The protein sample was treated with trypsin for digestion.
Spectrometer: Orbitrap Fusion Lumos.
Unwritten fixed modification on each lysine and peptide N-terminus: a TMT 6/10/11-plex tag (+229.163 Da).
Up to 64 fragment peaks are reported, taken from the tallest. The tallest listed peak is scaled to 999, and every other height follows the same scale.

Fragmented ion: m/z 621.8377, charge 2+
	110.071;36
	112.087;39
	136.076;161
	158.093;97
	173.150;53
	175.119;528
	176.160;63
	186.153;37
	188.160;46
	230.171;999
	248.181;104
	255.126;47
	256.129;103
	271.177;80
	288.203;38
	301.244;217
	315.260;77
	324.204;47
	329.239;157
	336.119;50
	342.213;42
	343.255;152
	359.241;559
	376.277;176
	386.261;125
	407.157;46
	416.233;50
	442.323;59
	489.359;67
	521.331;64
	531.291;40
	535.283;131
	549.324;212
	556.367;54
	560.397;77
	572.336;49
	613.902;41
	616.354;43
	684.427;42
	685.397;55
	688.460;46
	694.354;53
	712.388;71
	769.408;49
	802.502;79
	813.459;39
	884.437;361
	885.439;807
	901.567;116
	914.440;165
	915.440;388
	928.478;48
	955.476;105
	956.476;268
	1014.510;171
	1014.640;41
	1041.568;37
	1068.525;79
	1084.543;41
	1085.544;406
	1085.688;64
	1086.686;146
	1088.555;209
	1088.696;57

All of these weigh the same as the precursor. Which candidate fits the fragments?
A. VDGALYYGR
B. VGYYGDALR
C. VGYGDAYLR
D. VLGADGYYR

(B)

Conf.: 0.99
Fragment annotation: 175.119 (y1) | 288.203 (y2) | 359.241 (y3) | 531.291 (y5) | 694.354 (y6) | 914.440 (y8) | 329.239 (b1) | 386.261 (b2) | 549.324 (b3) | 712.388 (b4) | 769.408 (b5) | 884.437 (b6) | 955.476 (b7) | 158.093 (y1-NH3) | 271.177 (y2-NH3) | 342.213 (y3-NH3) | 301.244 (a1) | 521.331 (a3) | 336.119 (YGD internal) | 407.157 (YGDA internal) | 112.087 (imm(R-NH3)) | 136.076 (imm(Y)) | 230.171 (cleaved tag)